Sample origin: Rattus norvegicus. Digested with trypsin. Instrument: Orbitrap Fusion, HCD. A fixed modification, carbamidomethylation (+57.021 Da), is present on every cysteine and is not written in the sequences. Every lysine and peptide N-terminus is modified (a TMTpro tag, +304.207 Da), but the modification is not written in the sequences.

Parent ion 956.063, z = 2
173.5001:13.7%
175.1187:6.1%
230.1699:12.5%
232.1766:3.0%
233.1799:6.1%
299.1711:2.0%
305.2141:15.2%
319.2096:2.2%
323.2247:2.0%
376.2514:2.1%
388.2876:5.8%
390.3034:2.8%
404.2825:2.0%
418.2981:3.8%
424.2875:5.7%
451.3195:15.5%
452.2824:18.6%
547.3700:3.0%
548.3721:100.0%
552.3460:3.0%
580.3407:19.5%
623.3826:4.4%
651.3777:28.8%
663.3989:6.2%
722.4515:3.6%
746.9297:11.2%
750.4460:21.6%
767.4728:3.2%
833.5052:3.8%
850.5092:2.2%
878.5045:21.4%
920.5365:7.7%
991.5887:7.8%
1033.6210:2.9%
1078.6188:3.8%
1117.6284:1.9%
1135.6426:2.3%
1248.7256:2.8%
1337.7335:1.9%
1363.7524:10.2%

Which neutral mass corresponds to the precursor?
That works out to 1910.111 Da: (m/z − 1.00728) × 2.

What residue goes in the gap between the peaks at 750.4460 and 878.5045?
Delta = 128.0585; match: glutamine (Q) (residue mass 128.0586).

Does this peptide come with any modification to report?
No, there is none to report.

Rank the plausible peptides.
FQAVQISGLDPK
Match confidence: confident

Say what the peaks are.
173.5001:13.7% none
175.1187:6.1% none
230.1699:12.5% none
232.1766:3.0% none
233.1799:6.1% none
299.1711:2.0% QAV internal
305.2141:15.2% cleaved tag
319.2096:2.2% none
323.2247:2.0% none
376.2514:2.1% none
388.2876:5.8% none
390.3034:2.8% none
404.2825:2.0% none
418.2981:3.8% none
424.2875:5.7% a1
451.3195:15.5% y1
452.2824:18.6% b1
547.3700:3.0% none
548.3721:100.0% y2
552.3460:3.0% a2
580.3407:19.5% b2
623.3826:4.4% a3
651.3777:28.8% b3
663.3989:6.2% y3
722.4515:3.6% a4
746.9297:11.2% none
750.4460:21.6% b4
767.4728:3.2% none
833.5052:3.8% y5
850.5092:2.2% a5
878.5045:21.4% b5
920.5365:7.7% y6
991.5887:7.8% b6
1033.6210:2.9% y7
1078.6188:3.8% b7
1117.6284:1.9% b8-H2O
1135.6426:2.3% b8
1248.7256:2.8% b9
1337.7335:1.9% none
1363.7524:10.2% b10